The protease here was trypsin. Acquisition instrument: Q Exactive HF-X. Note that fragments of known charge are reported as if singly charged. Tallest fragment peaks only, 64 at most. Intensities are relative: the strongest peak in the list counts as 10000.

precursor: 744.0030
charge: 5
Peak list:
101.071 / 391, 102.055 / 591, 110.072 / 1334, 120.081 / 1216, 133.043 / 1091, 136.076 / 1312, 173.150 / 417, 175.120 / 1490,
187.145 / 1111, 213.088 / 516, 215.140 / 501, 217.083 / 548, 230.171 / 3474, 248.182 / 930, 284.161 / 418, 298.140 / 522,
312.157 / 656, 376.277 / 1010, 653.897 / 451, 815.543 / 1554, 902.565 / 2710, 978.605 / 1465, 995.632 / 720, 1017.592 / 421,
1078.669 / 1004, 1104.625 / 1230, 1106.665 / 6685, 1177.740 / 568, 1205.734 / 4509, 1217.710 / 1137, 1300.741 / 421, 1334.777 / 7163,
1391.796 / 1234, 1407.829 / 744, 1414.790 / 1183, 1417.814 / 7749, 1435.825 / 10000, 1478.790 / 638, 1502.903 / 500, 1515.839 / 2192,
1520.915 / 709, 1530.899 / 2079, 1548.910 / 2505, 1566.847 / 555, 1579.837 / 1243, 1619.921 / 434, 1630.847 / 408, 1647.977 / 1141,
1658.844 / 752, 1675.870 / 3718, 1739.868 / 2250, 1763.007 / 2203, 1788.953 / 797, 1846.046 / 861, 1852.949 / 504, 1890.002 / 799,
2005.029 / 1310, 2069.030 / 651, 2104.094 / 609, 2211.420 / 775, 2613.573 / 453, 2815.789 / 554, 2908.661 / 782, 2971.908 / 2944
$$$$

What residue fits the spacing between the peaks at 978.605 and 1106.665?
A residue mass of 128.059, that of glutamine (Q), matches the observed gap of 128.060.

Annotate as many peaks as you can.
y1 +R 175.12
y5 902.57
y6 +D 1017.59
y7 +S 1104.63
y8 +L 1217.71
y10 +NM[Oxidation] 1478.79
y11 +T 1579.84
y12 +C[Carbamidomethyl] 1739.87
y13 +L 1852.95
y15 +DT 2069.03
b3 +[TMT6plex]-VK[TMT6plex]E 815.54
b4 +Y 978.61
b5 +Q 1106.67
b6 +V 1205.73
b7 +E 1334.78
b8 +T 1435.83
b9 +I 1548.91
b10 +V 1647.98
b11 +D 1763.01
y9-CH4SO 1300.74
y10-CH4SO 1414.79
y11-CH4SO 1515.84
y12-CH4SO 1675.87
y13-CH4SO 1788.95
y14-CH4SO 1890.00
y15-CH4SO 2005.03
y16-CH4SO 2104.09
b8-H2O 1417.81
b9-H2O 1530.90
b12-H2O 1846.05
a5 1078.67
a6 1177.74
a8 1407.83
a9 1520.92
internal TI-CO 187.15
internal TI 215.14
internal DT 217.08
imm Q 101.07
imm E 102.06
imm C(cam) 133.04
imm Y 136.08
tag ion 230.17

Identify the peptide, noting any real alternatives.
[TMT6plex]-VK[TMT6plex]EYQVETIVDTLC[Carbamidomethyl]TNM[Oxidation]LSDK[TMT6plex]EQLR
Certainty: very strong
Also possible: none

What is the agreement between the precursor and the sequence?
The calculated m/z comes out at 744.0029, for an error of +0.1 ppm.

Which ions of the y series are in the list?
y1, y5, y6, y7, y8, y10, y11, y12, y13 and y15.

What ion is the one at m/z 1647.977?
Ion b10 is the peak at m/z 1647.977: the first 10 residues (VKEYQVETIV), charge 1+.